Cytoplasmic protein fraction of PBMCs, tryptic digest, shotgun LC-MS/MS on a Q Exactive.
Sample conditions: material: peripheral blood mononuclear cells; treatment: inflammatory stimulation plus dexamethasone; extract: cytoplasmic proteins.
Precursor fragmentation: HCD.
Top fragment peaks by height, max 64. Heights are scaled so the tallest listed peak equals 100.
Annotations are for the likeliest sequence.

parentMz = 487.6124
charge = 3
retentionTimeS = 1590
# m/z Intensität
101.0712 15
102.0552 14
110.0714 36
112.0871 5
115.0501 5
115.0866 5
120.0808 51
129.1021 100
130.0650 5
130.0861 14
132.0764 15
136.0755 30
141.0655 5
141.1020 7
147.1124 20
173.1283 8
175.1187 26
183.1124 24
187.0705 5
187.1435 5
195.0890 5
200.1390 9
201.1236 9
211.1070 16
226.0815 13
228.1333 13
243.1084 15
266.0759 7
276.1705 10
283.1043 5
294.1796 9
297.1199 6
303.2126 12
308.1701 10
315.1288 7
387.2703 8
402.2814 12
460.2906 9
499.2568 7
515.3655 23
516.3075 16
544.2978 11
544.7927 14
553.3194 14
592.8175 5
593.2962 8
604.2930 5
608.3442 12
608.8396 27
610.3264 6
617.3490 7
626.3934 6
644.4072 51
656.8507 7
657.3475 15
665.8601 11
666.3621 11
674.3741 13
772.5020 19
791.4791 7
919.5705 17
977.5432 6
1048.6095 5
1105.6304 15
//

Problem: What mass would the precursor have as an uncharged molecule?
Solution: That works out to 1459.815 Da: (m/z − 1.00728) × 3.

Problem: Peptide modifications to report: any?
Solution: None to report.

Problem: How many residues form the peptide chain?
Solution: 12 amino acid residues.

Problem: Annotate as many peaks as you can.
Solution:
- y1, 147.1124
- y2, 303.2126
- y3, 402.2814
- y4, 515.3655
- y5, 644.4072
- y6, 772.5020
- y7, 919.5705
- y7^2, 460.2906
- y8, 1048.6095
- y9, 1105.6304
- y9^2, 553.3194
- y10^2, 617.3490
- y11^2, 674.3741
- b2, 228.1333
- y1-18, 129.1021
- y1-17, 130.0861
- y5-18, 626.3934
- y10-18^2, 608.3442
- y10-17^2, 608.8396
- y11-17^2, 665.8601
- b2-17, 211.1070
- a2, 200.1390
- GE internal, 187.0705
- NQ internal, 243.1084
- FK internal, 276.1705
- QGE-18 internal, 297.1199
- QGE internal, 315.1288
- imm Q, 101.0712
- imm E, 102.0552
- imm R-17, 112.0871
- imm F, 120.0808
- y11-17^2+i, 666.3621

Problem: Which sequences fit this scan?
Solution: LNQGEFKELVRK
Reliability: confident